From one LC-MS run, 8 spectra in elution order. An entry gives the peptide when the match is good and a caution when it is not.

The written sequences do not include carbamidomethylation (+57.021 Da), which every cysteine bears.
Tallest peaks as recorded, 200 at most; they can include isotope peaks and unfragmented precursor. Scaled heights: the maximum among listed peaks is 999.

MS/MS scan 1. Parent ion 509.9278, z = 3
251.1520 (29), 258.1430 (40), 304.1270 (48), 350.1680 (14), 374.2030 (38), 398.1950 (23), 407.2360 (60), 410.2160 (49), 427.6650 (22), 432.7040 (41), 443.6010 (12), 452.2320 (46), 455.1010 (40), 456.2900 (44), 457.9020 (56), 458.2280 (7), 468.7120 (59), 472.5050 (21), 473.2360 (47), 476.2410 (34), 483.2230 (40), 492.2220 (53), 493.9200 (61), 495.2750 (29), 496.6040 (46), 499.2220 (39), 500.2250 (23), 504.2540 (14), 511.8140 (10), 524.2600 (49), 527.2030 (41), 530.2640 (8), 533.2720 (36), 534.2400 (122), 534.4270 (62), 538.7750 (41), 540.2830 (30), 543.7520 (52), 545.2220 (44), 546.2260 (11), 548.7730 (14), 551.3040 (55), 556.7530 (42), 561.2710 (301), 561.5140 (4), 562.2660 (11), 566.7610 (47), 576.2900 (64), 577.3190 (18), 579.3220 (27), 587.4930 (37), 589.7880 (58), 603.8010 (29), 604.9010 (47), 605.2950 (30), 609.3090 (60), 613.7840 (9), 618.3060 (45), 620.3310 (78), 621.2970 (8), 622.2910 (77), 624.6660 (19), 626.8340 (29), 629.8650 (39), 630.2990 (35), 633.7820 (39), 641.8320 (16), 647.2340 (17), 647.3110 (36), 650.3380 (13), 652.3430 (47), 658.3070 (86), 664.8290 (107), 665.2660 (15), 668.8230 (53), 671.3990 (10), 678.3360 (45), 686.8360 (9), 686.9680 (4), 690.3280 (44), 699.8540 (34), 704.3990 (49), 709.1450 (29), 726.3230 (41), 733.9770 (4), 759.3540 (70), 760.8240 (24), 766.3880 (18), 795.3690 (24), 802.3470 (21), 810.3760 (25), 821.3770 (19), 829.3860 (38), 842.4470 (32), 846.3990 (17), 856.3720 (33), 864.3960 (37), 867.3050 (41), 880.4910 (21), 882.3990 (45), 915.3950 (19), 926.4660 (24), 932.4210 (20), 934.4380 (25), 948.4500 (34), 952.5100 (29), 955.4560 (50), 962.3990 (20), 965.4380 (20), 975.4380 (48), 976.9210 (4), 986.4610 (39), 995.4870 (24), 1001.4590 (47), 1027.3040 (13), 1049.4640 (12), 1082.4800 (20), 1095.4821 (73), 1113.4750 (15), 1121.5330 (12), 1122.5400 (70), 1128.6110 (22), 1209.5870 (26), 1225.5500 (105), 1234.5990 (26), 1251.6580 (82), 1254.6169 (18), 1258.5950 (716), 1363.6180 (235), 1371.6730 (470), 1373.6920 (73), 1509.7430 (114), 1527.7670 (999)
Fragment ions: 258.1430 y2-18, 407.2360 b4, 476.2410 b9(2+), 504.2540 p-17(3+), 524.2600 b10-17(2+), 533.2720 b6-18, 561.2710 y10(2+), 576.2900 b11(2+), 577.3190 y5, 618.3060 b12-17(2+), 621.2970 y11-17(2+), 821.3770 y7, 934.4380 b9-17, 1121.5330 y10, 1234.5990 b12-18, 1258.5950 y11, 1371.6730 y12, 1527.7670 p
ID: GVIHSGREDLSTEK [0.90]
PTMs: none | Molecular formula: C63H106N20O24 | Cleavages seen: 6 of 13 | Stretches of unproven order: G1-V2, S5-R7, E8-D9, L10-S11, T12-K14

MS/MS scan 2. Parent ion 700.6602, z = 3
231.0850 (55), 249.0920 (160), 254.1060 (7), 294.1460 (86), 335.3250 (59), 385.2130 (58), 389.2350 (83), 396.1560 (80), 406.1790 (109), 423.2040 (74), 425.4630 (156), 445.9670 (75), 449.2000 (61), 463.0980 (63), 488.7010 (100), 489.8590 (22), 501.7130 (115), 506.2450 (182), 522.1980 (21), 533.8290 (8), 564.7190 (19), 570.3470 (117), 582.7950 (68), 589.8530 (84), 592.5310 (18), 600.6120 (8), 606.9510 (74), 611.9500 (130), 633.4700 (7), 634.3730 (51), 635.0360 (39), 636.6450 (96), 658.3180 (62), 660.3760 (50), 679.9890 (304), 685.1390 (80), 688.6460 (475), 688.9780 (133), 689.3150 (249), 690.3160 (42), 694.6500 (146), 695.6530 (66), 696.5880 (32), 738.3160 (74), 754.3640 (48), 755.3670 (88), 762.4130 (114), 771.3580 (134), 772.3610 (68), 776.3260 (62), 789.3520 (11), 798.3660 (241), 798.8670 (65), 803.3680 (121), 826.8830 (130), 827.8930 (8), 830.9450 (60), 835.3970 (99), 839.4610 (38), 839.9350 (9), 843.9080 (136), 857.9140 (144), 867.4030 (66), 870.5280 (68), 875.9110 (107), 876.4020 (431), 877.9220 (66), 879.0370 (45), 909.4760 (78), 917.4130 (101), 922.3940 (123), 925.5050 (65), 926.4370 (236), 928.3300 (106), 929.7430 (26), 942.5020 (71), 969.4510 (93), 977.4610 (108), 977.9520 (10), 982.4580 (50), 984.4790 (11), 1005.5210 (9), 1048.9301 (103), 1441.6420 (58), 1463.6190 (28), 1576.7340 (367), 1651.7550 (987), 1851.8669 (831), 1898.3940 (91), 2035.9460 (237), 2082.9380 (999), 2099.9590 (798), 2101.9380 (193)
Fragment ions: 249.0920 b2, 389.2350 y3, 449.2000 b4, 660.3760 y5, 694.6500 p-18(3+), 754.3640 y13(2+), 789.3520 y14-17(2+), 867.4030 y16-17(2+), 875.9110 y16(2+), 926.4370 y17(2+), 1576.7340 y14-18, 1651.7550 y15, 1851.8669 y17, 2099.9590 p
ID: M(ox)TTVGSQDTTGPM(ox)TRDELK [0.90]
PTMs: oxidation on M1 and oxidation on M13 | Molecular formula: C83H142N24O35S2 | Cleavages seen: 6 of 18 | Stretches of unproven order: M1-T2, G5-S6, Q7-T14, R15-D16, E17-K19

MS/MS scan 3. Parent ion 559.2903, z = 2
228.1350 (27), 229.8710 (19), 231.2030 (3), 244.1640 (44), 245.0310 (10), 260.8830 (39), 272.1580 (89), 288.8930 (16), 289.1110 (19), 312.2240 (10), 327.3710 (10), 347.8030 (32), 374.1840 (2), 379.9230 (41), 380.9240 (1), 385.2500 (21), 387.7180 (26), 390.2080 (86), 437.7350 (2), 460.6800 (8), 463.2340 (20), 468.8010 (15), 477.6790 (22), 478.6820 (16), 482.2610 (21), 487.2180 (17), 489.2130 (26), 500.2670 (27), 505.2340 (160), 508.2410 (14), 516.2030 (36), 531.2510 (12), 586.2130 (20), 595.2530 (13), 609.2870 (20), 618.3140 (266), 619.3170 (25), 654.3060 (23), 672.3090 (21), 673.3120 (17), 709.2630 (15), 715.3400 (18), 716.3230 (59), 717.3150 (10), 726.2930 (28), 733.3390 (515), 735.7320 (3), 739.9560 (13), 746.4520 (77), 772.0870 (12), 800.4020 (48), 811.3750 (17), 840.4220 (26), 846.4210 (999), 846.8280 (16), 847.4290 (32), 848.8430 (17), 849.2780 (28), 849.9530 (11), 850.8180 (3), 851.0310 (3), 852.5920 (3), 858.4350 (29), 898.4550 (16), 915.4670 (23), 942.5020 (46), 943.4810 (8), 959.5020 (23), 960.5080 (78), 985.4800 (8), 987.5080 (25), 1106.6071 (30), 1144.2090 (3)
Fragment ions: 244.1640 a3, 272.1580 b3, 482.2610 b5-18, 487.2180 y4-18, 500.2670 b5, 505.2340 y4, 618.3140 y5, 619.3170 y5 13C, 846.4210 y7, 847.4290 y7 13C, 959.5020 y8
ID: GTIDILESNR [0.35] or GTIIDLESNR [0.20]
These differ by one swap of neighbours.

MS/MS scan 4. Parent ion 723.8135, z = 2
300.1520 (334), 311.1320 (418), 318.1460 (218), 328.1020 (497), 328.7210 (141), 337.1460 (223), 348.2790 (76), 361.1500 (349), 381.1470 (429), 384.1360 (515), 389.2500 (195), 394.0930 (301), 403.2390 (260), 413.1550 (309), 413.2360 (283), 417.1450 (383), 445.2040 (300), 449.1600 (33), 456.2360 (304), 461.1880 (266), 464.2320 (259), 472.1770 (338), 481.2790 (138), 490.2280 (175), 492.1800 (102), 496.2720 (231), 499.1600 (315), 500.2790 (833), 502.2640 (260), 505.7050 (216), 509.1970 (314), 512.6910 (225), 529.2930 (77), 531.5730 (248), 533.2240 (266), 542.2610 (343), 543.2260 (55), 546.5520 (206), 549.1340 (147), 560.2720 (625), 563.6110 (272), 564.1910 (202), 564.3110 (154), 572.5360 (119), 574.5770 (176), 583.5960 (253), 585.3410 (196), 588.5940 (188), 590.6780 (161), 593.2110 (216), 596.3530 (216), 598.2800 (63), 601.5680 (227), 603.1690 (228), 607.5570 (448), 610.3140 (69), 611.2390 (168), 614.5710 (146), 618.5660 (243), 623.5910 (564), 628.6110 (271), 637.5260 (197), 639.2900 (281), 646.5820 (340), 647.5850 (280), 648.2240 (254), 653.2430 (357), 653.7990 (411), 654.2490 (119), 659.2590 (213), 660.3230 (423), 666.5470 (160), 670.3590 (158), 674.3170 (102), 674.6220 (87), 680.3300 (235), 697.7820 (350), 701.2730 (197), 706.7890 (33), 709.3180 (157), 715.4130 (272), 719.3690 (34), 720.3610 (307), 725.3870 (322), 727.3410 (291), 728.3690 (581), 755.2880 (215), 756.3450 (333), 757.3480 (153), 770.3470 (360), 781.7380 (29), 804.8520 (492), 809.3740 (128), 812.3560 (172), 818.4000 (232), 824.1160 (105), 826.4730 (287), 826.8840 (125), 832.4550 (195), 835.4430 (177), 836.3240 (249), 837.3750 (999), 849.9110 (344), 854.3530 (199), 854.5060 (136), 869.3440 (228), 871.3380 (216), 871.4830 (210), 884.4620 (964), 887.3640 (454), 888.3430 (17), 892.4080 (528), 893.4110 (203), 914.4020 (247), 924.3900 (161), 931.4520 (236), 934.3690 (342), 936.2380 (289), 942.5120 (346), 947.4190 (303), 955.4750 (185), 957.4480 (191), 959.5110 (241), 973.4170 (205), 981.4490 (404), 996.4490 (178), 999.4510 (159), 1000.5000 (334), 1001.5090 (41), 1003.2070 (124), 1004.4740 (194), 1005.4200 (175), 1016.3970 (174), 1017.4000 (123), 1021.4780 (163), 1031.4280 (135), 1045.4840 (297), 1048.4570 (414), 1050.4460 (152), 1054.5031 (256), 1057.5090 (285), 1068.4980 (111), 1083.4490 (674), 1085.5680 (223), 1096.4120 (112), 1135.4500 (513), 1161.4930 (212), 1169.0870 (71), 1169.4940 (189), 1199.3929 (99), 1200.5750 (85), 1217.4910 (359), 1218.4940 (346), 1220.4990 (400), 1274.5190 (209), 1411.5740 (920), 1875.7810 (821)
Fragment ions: 318.1460 b3, 381.1470 y3, 445.2040 y4-64, 492.1800 y4-17, 496.2720 b5-64, 509.1970 y4, 542.2610 b5-18, 560.2720 b5, 593.2110 y5-17, 610.3140 b6-64, 674.3170 b6, 755.2880 y6-18, 837.3750 b7, 869.3440 y7-18, 887.3640 y7, 1016.3970 y8, 1017.4000 y8 13C, 1048.4570 b9-18
ID: M(ox)IGLENYTQSQM(ox) [0.90]
PTMs: oxidation on M1 and oxidation on M12 | Molecular formula: C59H95N15O23S2 | Cleavages seen: 7 of 11 | Stretches of unproven order: M1-G3, S10-M12

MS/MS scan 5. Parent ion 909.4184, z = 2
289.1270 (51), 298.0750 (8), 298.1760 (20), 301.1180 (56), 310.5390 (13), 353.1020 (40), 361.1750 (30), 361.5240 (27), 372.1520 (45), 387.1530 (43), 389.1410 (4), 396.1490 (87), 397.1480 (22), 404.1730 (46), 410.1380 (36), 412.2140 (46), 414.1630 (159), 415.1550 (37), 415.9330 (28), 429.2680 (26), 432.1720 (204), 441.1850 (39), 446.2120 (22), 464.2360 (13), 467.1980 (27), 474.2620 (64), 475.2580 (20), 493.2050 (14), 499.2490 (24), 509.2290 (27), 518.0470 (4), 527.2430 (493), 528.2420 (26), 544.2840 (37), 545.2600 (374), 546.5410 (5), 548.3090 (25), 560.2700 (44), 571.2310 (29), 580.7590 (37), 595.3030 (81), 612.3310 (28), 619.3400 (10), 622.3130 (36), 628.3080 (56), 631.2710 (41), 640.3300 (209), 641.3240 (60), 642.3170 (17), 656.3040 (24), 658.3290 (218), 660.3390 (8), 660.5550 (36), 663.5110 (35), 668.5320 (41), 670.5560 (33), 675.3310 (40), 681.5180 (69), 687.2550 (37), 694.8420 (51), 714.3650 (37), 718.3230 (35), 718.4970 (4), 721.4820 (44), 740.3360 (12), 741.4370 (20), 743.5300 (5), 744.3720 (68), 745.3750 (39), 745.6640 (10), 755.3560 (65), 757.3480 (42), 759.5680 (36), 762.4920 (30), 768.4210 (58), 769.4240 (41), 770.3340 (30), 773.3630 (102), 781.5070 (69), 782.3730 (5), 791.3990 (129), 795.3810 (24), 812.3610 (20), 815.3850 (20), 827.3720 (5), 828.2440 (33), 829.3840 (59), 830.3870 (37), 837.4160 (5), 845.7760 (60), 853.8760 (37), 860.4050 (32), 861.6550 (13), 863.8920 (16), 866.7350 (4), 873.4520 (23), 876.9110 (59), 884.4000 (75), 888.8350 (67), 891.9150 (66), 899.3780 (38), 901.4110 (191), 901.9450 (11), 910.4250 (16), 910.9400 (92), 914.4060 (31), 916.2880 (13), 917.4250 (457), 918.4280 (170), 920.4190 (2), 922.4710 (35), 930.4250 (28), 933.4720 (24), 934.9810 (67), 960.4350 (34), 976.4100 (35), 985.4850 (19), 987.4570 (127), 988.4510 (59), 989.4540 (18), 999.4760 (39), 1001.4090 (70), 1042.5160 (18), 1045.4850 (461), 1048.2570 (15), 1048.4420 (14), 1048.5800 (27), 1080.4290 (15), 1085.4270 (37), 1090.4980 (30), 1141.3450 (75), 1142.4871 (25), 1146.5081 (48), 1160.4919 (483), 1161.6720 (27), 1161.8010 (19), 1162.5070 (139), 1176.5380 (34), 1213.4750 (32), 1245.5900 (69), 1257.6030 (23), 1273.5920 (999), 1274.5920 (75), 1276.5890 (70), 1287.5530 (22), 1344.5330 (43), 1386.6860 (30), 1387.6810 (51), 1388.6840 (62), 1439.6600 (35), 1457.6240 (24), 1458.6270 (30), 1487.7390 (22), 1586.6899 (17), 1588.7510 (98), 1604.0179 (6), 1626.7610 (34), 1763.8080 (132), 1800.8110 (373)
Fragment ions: no ion series assigned
ID: no confident match

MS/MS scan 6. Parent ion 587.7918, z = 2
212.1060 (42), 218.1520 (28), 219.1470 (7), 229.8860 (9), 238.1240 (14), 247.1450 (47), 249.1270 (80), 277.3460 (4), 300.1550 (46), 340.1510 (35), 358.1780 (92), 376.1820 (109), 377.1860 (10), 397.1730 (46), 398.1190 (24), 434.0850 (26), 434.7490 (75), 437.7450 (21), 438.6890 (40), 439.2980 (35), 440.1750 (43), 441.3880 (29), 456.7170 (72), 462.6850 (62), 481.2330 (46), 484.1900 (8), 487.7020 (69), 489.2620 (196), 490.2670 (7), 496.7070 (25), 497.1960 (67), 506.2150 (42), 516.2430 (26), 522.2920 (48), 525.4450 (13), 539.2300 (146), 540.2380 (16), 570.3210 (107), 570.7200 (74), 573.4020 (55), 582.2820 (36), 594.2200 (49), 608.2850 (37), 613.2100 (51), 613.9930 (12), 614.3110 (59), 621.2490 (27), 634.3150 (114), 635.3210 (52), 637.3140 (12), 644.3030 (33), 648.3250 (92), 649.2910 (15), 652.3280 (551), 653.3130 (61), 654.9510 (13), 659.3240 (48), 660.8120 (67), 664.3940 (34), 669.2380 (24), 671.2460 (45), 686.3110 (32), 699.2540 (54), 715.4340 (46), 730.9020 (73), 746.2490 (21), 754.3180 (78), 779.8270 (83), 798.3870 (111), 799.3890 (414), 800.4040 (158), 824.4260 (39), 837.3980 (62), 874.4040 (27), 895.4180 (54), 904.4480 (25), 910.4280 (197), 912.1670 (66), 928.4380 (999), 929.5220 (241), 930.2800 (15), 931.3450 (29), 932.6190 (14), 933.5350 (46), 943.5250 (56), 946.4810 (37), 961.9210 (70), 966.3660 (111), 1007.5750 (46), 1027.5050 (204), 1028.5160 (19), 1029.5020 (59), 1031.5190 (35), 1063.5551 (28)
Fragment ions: 219.1470 a2, 247.1450 b2, 358.1780 b3-18, 376.1820 b3, 377.1860 b3 13C, 440.1750 int. EFY, 489.2620 y5, 490.2670 y5 13C, 497.1960 int. EFYG, 634.3150 y6-18, 635.3210 y6-18 13C, 652.3280 y6, 686.3110 b5, 799.3890 y7, 910.4280 y8-18, 928.4380 y8, 1027.5050 y9, 1028.5160 y9 13C
ID: FVEFYGDGLK [0.99]
PTMs: none | Molecular formula: C57H79N11O16 | Cleavages seen: 5 of 9 | Stretches of unproven order: G6-K10

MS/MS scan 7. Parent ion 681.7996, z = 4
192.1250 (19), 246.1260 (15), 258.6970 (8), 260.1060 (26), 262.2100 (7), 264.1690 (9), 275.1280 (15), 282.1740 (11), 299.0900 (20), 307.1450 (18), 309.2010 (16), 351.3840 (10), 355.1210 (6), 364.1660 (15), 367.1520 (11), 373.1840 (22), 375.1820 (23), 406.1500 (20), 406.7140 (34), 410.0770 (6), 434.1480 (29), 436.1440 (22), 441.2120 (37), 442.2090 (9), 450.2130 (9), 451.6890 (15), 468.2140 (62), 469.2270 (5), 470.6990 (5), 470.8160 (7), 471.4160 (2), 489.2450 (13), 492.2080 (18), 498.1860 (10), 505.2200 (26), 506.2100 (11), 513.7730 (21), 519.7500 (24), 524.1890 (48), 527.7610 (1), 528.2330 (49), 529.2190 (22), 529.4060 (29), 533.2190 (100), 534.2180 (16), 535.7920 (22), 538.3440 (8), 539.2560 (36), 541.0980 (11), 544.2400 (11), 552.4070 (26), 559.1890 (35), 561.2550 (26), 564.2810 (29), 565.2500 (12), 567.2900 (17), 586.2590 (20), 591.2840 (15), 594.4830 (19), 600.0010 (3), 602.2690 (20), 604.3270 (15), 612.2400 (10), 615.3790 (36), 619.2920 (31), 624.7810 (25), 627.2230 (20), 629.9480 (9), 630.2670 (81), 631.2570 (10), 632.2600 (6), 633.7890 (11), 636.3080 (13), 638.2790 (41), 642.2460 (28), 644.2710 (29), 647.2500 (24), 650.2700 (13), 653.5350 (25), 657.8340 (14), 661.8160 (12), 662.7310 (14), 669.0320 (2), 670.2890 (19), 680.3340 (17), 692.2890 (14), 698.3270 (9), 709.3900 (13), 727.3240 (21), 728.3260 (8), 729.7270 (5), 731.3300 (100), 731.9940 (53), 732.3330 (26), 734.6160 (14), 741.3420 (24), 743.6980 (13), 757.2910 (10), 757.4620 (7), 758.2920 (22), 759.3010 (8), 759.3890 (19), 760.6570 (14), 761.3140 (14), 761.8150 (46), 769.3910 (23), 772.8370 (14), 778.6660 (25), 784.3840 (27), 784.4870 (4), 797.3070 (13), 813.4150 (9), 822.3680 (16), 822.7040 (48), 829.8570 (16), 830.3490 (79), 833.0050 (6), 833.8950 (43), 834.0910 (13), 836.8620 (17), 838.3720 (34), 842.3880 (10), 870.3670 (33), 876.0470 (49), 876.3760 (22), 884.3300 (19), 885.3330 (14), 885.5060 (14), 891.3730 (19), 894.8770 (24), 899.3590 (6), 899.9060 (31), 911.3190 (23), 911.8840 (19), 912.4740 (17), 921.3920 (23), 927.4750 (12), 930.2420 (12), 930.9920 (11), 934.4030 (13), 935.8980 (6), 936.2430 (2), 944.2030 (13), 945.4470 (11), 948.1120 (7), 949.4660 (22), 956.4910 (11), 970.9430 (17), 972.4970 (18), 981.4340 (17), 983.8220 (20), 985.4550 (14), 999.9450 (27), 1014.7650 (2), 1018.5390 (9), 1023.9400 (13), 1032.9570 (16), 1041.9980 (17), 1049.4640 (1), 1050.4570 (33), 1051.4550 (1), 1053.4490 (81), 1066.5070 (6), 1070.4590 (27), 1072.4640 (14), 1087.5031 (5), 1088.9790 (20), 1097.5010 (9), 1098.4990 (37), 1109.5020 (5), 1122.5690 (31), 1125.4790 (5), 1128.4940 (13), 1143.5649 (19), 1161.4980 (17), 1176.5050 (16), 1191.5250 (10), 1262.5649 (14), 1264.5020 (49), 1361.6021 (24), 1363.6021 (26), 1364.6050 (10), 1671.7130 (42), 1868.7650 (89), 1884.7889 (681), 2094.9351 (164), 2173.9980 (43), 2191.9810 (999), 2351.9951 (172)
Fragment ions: 373.1840 b3, 505.2200 a4, 533.2190 b4, 534.2180 b4 13C, 544.2400 y9(2+), 636.3080 y11(2+), 670.2890 b5, 727.3240 b12(2+), 731.3300 y19(3+), 741.3420 y6-18, 1070.4590 y9-17, 1087.5031 y19-18(2+), 1176.5050 y20(2+), 2173.9980 y19-18, 2191.9810 y19, 2351.9951 y20
ID: KPM(ox)CHTFEGTFTIAVDNHCDVTK [0.55]

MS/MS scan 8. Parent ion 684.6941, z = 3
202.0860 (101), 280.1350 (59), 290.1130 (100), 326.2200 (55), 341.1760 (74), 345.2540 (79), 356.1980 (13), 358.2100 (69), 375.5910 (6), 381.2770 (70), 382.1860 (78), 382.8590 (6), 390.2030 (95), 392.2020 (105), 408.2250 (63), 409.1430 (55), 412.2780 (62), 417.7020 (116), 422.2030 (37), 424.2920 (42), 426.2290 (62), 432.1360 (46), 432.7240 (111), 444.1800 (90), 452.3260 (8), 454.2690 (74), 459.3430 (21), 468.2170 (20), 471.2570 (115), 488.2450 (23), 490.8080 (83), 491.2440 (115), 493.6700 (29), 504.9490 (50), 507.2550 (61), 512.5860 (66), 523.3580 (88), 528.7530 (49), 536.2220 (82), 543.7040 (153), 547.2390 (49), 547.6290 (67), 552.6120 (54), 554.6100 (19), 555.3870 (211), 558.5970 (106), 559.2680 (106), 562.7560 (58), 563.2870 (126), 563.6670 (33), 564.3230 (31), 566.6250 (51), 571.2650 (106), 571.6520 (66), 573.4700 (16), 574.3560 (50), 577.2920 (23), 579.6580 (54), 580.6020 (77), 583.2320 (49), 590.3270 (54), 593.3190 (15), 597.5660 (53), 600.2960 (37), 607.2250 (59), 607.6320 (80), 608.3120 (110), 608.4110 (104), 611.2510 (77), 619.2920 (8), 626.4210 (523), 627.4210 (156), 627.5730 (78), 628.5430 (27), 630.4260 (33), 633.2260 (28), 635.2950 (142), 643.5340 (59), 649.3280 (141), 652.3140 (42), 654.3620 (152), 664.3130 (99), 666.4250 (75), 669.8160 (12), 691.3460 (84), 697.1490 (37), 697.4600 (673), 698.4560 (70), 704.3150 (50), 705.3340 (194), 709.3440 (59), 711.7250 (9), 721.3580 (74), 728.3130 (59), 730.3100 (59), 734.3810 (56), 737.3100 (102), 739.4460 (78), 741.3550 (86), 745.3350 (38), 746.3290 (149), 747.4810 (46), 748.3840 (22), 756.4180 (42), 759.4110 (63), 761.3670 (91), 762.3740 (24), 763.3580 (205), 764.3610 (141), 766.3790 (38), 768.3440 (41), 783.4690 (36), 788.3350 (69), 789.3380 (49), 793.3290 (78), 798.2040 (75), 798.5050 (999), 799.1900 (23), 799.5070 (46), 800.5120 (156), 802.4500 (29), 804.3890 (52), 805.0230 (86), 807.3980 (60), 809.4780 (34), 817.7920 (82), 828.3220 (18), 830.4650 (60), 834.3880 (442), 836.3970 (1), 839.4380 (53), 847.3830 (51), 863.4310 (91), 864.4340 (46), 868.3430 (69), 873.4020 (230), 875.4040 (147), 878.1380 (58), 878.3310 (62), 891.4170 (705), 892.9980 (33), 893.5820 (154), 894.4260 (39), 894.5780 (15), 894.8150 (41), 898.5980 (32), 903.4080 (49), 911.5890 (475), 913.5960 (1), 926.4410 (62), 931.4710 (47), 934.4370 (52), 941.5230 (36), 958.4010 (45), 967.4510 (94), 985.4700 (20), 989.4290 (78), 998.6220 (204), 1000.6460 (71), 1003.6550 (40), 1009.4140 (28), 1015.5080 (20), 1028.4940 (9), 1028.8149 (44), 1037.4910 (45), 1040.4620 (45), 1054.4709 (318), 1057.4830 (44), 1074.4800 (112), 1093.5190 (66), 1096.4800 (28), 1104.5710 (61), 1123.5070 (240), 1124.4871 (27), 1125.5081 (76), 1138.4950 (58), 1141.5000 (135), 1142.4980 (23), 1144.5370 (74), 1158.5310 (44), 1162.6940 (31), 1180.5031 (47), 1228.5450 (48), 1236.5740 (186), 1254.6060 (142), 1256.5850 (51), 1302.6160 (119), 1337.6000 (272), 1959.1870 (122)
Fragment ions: 345.2540 y3, 382.1860 b6(2+), 417.7020 b7(2+), 490.8080 y10-18(2+), 555.3870 y5, 562.7560 b10-17(2+), 571.2650 b10(2+), 619.2920 b11-17(2+), 626.4210 y6, 627.4210 y6 13C, 635.2950 b5, 669.8160 b12-17(2+), 697.4600 y7, 705.3340 b13-17(2+), 745.3350 b6-18, 746.3290 b6-17, 763.3580 b6, 764.3610 b6 13C, 798.5050 y8, 799.5070 y8 13C, 834.3880 b7, 839.4380 y16-18(2+), 873.4020 b8-18, 891.4170 b8, 893.5820 y9-18, 894.5780 y9-18 13C, 911.5890 y9, 998.6220 y10, 1054.4709 b9, 1123.5070 b10-18, 1124.4871 b10-17, 1141.5000 b10, 1142.4980 b10 13C, 1236.5740 b11-18, 1254.6060 b11
ID: KVEDYQAGYSLTAAPIVVK [0.99]
PTMs: none | Molecular formula: C94H150N22O29 | Cleavages seen: 11 of 18 | Stretches of unproven order: K1-Y5, P15-I16, V17-K19

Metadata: The proteins were cleaved with trypsin. The instrument in this experiment was timsTOF Pro.